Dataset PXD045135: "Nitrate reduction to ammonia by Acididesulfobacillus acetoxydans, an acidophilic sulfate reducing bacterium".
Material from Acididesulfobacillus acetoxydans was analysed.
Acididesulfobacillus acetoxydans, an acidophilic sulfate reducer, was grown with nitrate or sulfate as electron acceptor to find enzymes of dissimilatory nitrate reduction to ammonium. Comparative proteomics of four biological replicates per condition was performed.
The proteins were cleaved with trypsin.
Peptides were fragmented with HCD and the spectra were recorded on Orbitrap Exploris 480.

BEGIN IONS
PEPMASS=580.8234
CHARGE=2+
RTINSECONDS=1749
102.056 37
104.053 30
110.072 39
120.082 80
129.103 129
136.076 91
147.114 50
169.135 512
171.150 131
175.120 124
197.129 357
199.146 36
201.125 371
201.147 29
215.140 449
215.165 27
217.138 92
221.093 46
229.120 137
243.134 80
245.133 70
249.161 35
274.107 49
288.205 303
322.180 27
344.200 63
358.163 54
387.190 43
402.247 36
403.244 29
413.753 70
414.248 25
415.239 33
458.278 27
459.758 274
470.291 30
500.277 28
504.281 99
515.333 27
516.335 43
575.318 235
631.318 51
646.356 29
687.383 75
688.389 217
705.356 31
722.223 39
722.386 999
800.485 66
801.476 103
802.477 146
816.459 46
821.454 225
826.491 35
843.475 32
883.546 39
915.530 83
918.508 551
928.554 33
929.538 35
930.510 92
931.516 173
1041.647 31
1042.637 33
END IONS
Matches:
1) EIPVFATDLR (prob. 99%)
Modified residues: none | Error: +7.3 ppm | Bond coverage: 7 of 9 | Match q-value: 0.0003 | Taxon: Acididesulfobacillus acetoxydans
Peaks accounted for: 722.39 = y6; 918.51 = y8; 169.14 = internal-PV-CO; 215.14 = a2; 197.13 = internal-PV; 288.21 = y2; 459.76 = y8^2; 575.32 = y5; 821.45 = y7; 175.12 = y1; 504.28 = y4; 243.13 = b2; 120.08 = imm. F; 344.20 = internal-PVF; 102.06 = a1; 415.24 = internal-PVFA; 705.36 = y6-NH3; 322.18 = b3-H2O
Probable co-eluting peptide: DIELGDLVQR (2+, m/z 579.31): 229.12 = b2; 358.16 = b3; 402.25 = y3; 515.33 = y4; 687.38 = y6